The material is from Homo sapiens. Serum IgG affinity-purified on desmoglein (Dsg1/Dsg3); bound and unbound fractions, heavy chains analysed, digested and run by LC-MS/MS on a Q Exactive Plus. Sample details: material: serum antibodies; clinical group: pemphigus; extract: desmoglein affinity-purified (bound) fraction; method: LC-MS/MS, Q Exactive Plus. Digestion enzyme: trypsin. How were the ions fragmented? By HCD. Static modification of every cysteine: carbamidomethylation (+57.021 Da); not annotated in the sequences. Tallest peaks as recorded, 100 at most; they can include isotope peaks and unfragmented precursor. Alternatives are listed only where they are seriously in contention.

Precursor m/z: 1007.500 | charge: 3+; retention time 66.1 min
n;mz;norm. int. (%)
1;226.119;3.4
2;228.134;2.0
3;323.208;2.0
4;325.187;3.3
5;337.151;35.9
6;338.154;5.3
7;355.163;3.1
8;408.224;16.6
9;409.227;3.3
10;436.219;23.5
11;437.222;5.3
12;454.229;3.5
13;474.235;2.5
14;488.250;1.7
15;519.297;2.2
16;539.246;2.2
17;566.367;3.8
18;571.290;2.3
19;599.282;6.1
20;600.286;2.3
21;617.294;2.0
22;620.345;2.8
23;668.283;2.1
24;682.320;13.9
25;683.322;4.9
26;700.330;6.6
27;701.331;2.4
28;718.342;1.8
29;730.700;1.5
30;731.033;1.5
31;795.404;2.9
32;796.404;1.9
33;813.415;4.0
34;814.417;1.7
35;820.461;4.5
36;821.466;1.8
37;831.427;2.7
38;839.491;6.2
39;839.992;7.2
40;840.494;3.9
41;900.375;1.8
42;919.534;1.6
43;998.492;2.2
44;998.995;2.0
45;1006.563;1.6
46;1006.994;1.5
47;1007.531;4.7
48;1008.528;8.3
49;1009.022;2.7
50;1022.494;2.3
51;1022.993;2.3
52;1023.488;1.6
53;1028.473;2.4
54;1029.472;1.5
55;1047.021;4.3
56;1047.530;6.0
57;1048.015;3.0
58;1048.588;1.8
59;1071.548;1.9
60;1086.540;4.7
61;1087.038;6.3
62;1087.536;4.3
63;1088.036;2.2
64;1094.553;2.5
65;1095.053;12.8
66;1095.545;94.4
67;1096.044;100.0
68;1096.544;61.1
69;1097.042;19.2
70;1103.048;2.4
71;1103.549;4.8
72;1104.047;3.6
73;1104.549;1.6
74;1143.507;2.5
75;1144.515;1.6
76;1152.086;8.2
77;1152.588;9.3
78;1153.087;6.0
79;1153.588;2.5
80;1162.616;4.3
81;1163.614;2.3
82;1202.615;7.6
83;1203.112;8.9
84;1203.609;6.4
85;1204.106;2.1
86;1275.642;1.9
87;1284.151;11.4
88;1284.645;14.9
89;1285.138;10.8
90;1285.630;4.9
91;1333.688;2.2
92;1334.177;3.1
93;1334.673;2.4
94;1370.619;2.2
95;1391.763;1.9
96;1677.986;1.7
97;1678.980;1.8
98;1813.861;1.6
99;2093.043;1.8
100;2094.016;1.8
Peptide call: EPQVYTLPPSQEEMTKNQ[Deamidated]VSLTCLVK (leaning, 75%) / EPQVYTLPPSQEEMTKN[Deamidated]QVSLTCLVK (doubtful, 25%)
Same sequence; the site is what is uncertain.
Source protein: Immunoglobulin heavy constant gamma 4 (IGHG4, P01861); Organism: Homo sapiens
Assignments for the leading candidate:
226.119  internal-PQ
228.134  internal-QV
325.187  internal-PQV
337.151  b3-H2O
338.154  b3-H2O M+1
355.163  b3
436.219  b4-H2O
437.222  b4-H2O M+1
454.229  b4
488.250  internal-PQVY
519.297  y4
539.246  internal-PPSQE
599.282  b5-H2O
600.286  b5-H2O M+1
617.294  b5
620.345  y5
700.330  b6-H2O
701.331  b6-H2O M+1
718.342  b6
813.415  b7-H2O
814.417  b7-H2O M+1
820.461  y7
821.466  y7 M+1
831.427  b7
919.534  y8
998.492  y17^2
998.995  y17^2 M+1
1047.021  y18^2
1047.530  y18^2 M+1
1086.540  y19-H2O^2
1087.038  y19-H2O^2 M+1
1087.536  y19-H2O^2 M+2
1088.036  y19-H2O^2 M+3
1094.553  b10-H2O
1095.545  y19^2
1096.044  y19^2 M+1
1096.544  y19^2 M+2
1097.042  y19^2 M+3
1152.086  y20^2
1152.588  y20^2 M+1
1153.087  y20^2 M+2
1153.588  y20^2 M+3
1162.616  y10
1163.614  y10 M+1
1202.615  y21^2
1203.112  y21^2 M+1
1203.609  y21^2 M+2
1204.106  y21^2 M+3
1284.151  y22^2
1284.645  y22^2 M+1
1285.138  y22^2 M+2
1285.630  y22^2 M+3
1333.688  y23^2
1391.763  y12
2093.043  y18